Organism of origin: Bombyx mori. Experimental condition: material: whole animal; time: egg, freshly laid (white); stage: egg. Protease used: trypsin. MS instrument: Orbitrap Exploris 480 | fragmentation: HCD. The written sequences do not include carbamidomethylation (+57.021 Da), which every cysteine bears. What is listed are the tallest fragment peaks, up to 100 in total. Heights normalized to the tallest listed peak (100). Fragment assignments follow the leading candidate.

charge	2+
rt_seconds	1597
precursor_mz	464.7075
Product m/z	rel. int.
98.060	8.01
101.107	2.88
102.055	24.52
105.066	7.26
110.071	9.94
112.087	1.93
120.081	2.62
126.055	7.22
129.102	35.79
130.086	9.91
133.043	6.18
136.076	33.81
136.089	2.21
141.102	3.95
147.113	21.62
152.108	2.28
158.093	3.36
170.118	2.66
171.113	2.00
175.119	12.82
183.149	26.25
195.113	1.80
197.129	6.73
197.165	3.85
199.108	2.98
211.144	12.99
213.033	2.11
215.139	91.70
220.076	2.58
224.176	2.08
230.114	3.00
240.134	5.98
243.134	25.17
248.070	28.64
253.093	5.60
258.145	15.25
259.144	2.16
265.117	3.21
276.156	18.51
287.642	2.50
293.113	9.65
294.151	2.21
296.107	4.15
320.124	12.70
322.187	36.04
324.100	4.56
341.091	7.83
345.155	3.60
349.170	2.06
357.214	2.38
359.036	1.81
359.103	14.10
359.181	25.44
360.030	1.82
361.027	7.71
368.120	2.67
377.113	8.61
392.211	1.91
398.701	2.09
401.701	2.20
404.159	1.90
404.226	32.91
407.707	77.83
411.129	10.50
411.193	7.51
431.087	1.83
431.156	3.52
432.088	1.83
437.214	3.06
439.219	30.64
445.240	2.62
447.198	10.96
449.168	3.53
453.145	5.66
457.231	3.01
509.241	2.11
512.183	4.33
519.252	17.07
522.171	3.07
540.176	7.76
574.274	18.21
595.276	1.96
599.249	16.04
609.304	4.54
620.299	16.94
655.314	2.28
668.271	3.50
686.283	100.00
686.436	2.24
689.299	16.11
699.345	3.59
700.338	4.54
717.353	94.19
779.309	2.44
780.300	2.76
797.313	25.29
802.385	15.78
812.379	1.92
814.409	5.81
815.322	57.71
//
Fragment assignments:
147.11	y1 +K
276.16	y2 +E
439.22	y3 +Y
599.25	y4 +C
686.28	y5 +S
815.32	y6 +E
243.13	b2 +LE
129.10	y1-H2O
130.09	y1-NH3
258.15	y2-H2O
668.27	y5-H2O
797.31	y6-H2O
215.14	a2
359.10	internal ESC-H2O
377.11	internal ESC
453.15	internal CYE
540.18	internal ESCY
101.11	imm(K)
102.06	imm(E)
133.04	imm(C(cam))
136.08	imm(Y)
Peptide call: LESCYEK
Chance of being right: 0.99
Elemental formula: C39H61N9O15S
Calculated monoisotopic mass: 927.4008 Da
Precursor mass error: -0.4 ppm
Matched intensity: 45%
Bonds covered: 6 of 6
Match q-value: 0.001
Protein's organism: Bombyx mori
Neutral mass: 927.400 Da
Stretches of unproven order: none